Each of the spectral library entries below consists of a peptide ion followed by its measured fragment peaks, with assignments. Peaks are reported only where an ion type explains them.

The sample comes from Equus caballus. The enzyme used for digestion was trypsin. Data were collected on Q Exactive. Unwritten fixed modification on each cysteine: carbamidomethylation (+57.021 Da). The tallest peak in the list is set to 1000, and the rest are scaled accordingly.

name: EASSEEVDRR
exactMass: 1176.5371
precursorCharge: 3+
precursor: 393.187
mz_array: [102.055,112.087,131.082,147.076,157.061,158.093,159.077,173.092,175.071,175.119,183.077,189.087,199.071,217.082,231.098,241.082,259.092,270.108,286.103,304.114,313.210,314.194,331.220,346.124,429.221,433.156,445.720,446.247,528.289,545.316,656.347,657.332,674.358,785.390,786.376,803.401,872.422,959.455,977.465,1048.503]
intensity_array: [429,155,41,211,90,48,48,221,121,488,265,174,52,146,34,47,61,42,88,31,96,134,1000,60,170,40,541,39,127,193,77,120,278,162,44,269,61,98,595,66]
label: ["a1","immonium R-NH3","internal AS-CO","internal SS-CO","internal SS-H2O","y1-NH3","internal AS","a2","internal SS","y1","b2-H2O","internal SE-CO","internal SE-H2O","internal SE","internal EE-CO","internal EE-H2O","internal EE","b3-H2O","internal SSE-H2O","internal SSE","y2-H2O","y2-NH3","y2","internal SEE","y3-NH3","internal SSEE","y7++","y3","y4-NH3","y4","y5-H2O","y5-NH3","y5","y6-H2O","y6-NH3","y6","y7-H2O","y8-H2O","y8","y9"]
Estimated probability: 99%